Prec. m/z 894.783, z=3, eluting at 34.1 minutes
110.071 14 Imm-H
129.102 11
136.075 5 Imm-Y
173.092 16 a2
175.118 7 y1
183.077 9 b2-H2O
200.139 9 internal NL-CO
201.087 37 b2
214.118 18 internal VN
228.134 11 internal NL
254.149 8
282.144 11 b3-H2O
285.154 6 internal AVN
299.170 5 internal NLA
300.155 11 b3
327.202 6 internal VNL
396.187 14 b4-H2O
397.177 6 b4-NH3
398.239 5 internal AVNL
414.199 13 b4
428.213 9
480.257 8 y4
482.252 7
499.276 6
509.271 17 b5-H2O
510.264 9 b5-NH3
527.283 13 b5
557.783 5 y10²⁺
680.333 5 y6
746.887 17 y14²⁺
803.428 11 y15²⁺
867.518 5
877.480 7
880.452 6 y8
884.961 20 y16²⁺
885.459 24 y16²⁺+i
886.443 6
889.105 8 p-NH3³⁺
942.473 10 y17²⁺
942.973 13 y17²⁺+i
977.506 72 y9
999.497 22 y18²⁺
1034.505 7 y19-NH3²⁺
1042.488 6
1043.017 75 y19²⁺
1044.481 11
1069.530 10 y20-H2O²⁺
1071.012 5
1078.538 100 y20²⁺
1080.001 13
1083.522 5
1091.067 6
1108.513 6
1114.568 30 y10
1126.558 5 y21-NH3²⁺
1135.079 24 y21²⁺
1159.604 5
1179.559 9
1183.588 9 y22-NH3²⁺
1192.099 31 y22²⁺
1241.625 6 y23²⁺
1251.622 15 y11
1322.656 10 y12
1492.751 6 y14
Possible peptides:
#1 EAVNLASNDYLGLAHHPSLAEAFSR (0.99)
Mods: none | Calculated monoisotopic mass: 2681.3198 Da | Matched intensity: 86% | Bonds covered: 18 of 24 | Protein match: 8-amino-7-oxononanoate synthase (Amuc_1393, B2UKU4) | Position in protein: 38-62 | Precursor neutral mass: 2681.327 Da | Order not shown by the fragments: E1-A2, G12-L13, S18-L19, A20-E21, A22-S24

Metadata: The sample was obtained from Akkermansia muciniphila ATCC BAA-835. Sample conditions: strain: MucT (ATCC BAA-835); material: cells; medium: basal medium; treatment: vehicle control; time: 12 h. Digestion enzyme: trypsin. The fragmentation method was HCD, and the measurements were made on Orbitrap Exploris 480.